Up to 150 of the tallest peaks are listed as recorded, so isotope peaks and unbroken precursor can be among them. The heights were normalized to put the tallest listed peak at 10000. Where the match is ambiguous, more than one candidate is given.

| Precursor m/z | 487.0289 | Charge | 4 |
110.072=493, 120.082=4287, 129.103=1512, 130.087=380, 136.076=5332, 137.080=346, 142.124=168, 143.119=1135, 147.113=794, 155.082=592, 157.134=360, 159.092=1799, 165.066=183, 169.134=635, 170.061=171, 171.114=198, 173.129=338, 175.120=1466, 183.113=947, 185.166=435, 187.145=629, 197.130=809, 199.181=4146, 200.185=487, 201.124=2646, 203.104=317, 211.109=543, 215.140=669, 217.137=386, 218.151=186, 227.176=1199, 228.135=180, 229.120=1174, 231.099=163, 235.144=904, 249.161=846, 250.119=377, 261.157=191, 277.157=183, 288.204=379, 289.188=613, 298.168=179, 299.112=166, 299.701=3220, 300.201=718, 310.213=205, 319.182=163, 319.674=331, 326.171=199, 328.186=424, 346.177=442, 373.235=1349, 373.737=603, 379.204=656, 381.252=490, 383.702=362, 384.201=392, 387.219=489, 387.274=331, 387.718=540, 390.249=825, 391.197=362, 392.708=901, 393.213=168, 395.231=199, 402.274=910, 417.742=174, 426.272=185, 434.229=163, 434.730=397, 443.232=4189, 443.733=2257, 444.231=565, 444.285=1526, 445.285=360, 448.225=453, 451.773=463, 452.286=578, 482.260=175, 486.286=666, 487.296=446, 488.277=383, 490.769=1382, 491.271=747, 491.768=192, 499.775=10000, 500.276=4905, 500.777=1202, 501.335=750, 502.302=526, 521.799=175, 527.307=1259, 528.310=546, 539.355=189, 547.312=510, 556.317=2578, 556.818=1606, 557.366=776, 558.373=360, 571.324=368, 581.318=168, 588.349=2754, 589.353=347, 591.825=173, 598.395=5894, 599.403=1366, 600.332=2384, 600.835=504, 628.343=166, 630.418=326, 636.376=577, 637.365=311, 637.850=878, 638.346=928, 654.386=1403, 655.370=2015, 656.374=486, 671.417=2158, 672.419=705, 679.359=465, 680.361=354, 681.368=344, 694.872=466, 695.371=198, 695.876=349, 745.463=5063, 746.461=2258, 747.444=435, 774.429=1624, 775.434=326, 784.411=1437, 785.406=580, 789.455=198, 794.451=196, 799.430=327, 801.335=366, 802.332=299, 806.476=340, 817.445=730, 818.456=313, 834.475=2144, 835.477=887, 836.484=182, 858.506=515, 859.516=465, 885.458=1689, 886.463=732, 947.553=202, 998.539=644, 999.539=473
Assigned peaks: 175.12 is y1, 390.25 is y3, 527.31 is y4, 655.37 is y5, 328.19 is y5 2+, 784.41 is y6, 392.71 is y6 2+, 885.46 is y7, 443.23 is y7 2+, 998.54 is y8, 499.78 is y8 2+, 556.32 is y9 2+, 637.85 is y10 2+, 694.87 is y11 2+, 444.29 is b4, 557.37 is b5, 671.42 is b6, 834.48 is b7, 417.74 is b7 2+, 947.55 is b8, 637.37 is y5-H2O, 638.35 is y5-NH3, 319.18 is y5-H2O 2+, 319.67 is y5-NH3 2+, 383.70 is y6-H2O 2+, 384.20 is y6-NH3 2+, 434.23 is y7-H2O 2+, 490.77 is y8-H2O 2+, 547.31 is y9-H2O 2+, 426.27 is b4-H2O, 539.36 is b5-H2O, 654.39 is b6-NH3, 817.45 is b7-NH3, 806.48 is a7, 187.15 is internal TL-CO, 197.13 is internal TL-H2O, 199.18 is internal LL-CO, 203.10 is internal TT, 215.14 is internal TL, 227.18 is internal LL, 228.14 is internal LN, 231.10 is internal TE, 249.16 is internal YI-CO, 277.16 is internal YI, 391.20 is internal LNY, 110.07 is immonium H, 136.08 is immonium Y, 137.08 is immonium Y 13C, 200.19 is internal LL-CO 13C, 393.21 is y6 2+ 13C, 443.73 is y7 2+ 13C, 444.23 is y7 2+ 13C2, 445.29 is b4 13C, 491.27 is y8-H2O 2+ 13C, 491.77 is y8-H2O 2+ 13C2, 500.28 is y8 2+ 13C, 500.78 is y8 2+ 13C2, 528.31 is y4 13C, 556.82 is y9 2+ 13C, 558.37 is b5 13C, 656.37 is y5 13C, 672.42 is b6 13C, 695.37 is y11 2+ 13C, 818.46 is b7-NH3 13C, 835.48 is b7 13C, 836.48 is b7 13C2, 886.46 is y7 13C, 999.54 is y8 13C
Best candidate: KTTLLNYILTEQHSKR
Est. probability: 0.99
Precursor mass error: +3.7 ppm; Intensity explained: 53%; Bond coverage: 11 of 15; Order not fixed by the main ion series: K1-L4, S14-K15

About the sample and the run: Sample species: Homo sapiens. Fragmentation method: HCD.